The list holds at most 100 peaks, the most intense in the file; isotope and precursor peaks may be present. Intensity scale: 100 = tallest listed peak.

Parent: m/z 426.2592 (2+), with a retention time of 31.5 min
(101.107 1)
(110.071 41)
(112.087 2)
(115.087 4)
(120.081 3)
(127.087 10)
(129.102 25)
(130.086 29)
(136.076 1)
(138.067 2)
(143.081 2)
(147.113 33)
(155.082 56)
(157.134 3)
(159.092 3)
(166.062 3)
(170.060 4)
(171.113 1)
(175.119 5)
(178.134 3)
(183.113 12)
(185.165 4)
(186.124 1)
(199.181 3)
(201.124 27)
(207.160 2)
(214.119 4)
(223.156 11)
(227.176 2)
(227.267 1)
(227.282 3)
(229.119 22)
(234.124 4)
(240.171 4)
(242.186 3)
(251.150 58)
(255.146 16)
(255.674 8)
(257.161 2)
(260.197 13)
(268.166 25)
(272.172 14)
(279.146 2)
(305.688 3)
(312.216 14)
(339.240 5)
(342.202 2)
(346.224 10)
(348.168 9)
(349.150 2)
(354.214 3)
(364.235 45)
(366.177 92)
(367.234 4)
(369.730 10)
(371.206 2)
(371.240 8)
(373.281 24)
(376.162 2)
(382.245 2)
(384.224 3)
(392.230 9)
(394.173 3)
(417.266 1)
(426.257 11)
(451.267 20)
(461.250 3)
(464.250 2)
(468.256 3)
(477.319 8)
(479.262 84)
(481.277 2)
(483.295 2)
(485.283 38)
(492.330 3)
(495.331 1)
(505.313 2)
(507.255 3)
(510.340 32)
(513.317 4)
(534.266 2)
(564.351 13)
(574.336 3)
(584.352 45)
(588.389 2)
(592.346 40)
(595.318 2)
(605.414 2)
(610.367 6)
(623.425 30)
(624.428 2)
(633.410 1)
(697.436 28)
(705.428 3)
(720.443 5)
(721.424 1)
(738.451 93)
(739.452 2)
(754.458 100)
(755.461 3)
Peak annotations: [(112.09, "immonium R-NH3"), (127.09, "a_2"), (155.08, "b_2"), (175.12, "y_1"), (240.17, "a_3"), (255.15, "y_2-NH3"), (268.17, "b_3"), (272.17, "y_2"), (339.24, "a_4"), (354.21, "y_3-NH3"), (367.23, "b_4"), (371.24, "y_3"), (384.22, "internal GLVN"), (426.26, "parent 2+"), (464.25, "b_5-NH3"), (468.26, "y_4-NH3"), (481.28, "b_5"), (485.28, "y_4"), (584.35, "y_5"), (697.44, "y_6"), (754.46, "y_7"), (755.46, "y_7 13C")]
Ranked matches:
* PGLVNVPR (0.99)
Elemental formula: C38H66N12O10
Calculated monoisotopic mass: 850.5025 Da
Precursor error: +1.6 ppm
Backbone bonds with an ion: 7 of 7
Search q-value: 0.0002
Precursor neutral mass: 850.504 Da
Stretches of unproven order: none

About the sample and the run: Proteolytic enzyme: trypsin. For these spectra the fragmentation method was HCD.